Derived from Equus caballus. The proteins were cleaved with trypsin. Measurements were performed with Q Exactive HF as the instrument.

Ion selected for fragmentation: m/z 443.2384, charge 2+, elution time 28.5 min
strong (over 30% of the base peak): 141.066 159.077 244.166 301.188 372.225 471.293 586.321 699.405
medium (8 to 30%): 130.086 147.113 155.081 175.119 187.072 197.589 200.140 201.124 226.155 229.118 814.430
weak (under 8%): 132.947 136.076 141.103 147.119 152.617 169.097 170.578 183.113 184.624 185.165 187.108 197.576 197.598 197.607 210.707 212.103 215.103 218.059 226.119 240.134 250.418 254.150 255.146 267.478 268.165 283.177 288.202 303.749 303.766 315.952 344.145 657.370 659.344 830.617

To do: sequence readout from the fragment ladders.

A precursor at m/z 443.2384 with charge 2+ means a neutral mass of 884.462 Da.

Here is the y series, read from the C-terminus and starting from water plus a proton (19.018):
y1 147.113: +128.095 = K
y2 244.166: +97.053 = P
y3 301.188: +57.022 = G
y4 372.225: +71.037 = A
y5 471.293: +99.068 = V
y6 586.321: +115.028 = D
y7 699.405: +113.084 = L/I
y8 814.430: +115.025 = D
Taking the last y ion from MH+ leaves 71.04 = A

The match is ADIDVAGPK (calculated mass 884.460 Da). The ladders do not distinguish L from I.

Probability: 0.99
Peak identities: y1 147.113; y2 244.166; y3 301.188; y4 372.225; y5 471.293; y6 586.321; y7 699.405; y8 814.430; b2 187.072; y1-NH3 130.086; y2-H2O 226.155; y3-H2O 283.177; a2 159.077; int(GP) 155.081; int(DV-CO) 187.108; int(DI-CO) 201.124; int(DV) 215.103; int(AGP) 226.119; int(DI) 229.118; int(DID) 344.145